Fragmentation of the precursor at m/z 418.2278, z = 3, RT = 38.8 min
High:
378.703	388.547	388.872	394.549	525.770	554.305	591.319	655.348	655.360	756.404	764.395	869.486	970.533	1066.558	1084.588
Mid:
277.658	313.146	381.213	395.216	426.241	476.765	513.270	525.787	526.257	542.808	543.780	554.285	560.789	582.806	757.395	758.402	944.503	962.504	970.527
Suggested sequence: APNTLTTHLER (99%)
Modified residues: none | Molecular formula: C53H89N17O18 | Monoisotopic mass: 1251.6571 Da | Precursor error: +3.5 ppm | Matched intensity: 65% | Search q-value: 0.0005 | Measured neutral mass: 1251.662 Da
What each peak is: 277.658 is y4++, 378.703 is y6++, 394.549 is y10+++, 426.241 is y7-H2O++, 476.765 is y8-H2O++, 554.305 is y4, 582.806 is y10-NH3++, 591.319 is y10++, 655.348 is y5, 756.404 is y6, 869.486 is y7, 970.533 is y8, 1066.558 is y9-H2O, 1084.588 is y9

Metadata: The proteins had been digested by trypsin. Instrument: timsTOF HT.